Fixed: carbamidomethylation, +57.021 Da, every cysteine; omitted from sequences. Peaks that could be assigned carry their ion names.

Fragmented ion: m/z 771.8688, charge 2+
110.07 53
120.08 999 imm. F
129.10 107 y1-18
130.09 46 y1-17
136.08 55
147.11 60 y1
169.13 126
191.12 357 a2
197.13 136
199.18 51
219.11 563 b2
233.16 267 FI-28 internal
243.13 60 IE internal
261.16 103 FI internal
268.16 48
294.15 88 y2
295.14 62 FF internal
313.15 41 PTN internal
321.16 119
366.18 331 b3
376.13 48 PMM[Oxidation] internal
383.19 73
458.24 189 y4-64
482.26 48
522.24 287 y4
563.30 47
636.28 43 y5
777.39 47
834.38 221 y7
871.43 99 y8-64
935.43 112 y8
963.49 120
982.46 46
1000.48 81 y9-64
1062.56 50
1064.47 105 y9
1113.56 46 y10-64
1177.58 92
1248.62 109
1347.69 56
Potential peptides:
1) AFFIETPTNPMM[Oxidation]K 0.90
2) AFFIETPTNPM[Oxidation]MK 0.05
Localization is not certain.
Modifications: oxidation on M12
Molecular formula: C70H107N15O20S2
Theoretical neutral mass: 1541.7258 Da
Precursor error: -1.8 ppm
Explained intensity: 77%
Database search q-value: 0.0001
From protein: Cys/Met metabolism pyridoxal-phosphate-dependent protein (Cthe_2799, A3DJ69)

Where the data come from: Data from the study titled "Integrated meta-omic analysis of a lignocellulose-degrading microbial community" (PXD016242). The sample: organism: SEM1b microbial consortium (Ruminiclostridium thermocellum, Coprothermobacter proteolyticus, Methanothermobacter thermautotrophicus and others); material: cells from culture; medium: spruce cellulose medium; time: 13 h. Cleaved with trypsin. How were the spectra acquired? On Q Exactive, using HCD.